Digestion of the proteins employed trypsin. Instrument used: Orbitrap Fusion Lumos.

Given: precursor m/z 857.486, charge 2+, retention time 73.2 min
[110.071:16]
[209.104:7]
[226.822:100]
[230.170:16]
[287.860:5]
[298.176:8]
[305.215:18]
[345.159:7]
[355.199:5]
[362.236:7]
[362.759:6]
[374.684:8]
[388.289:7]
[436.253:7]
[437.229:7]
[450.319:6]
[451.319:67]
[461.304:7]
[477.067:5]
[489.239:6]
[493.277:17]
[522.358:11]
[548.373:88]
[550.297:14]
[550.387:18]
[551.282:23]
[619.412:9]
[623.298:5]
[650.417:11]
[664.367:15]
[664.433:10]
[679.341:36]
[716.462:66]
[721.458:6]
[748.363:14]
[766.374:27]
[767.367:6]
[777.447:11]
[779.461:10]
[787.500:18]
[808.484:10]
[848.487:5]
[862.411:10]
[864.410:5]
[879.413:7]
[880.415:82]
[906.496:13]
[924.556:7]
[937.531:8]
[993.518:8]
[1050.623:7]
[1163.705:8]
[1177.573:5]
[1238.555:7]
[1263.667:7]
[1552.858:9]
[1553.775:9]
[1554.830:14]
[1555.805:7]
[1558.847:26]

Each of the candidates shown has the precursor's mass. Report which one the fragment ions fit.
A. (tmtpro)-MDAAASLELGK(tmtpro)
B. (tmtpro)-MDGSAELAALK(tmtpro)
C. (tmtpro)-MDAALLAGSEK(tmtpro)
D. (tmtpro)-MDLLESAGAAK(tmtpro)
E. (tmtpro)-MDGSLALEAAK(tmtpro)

D

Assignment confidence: 0.99
Peak assignments:
| m/z | ion |
|---|---|
| 305.215 | tag ion |
| 436.253 | b1 |
| 451.319 | y1 |
| 522.358 | y2 |
| 551.282 | b2 |
| 650.417 | y4 |
| 664.367 | b3 |
| 721.458 | y5 |
| 777.447 | b4 |
| 808.484 | y6 |
| 848.487 | precursor-H2O^2+ |
| 906.496 | b5 |
| 937.531 | y7 |
| 993.518 | b6 |
| 1050.623 | y8 |
| 1163.705 | y9 |
| 1263.667 | b10 |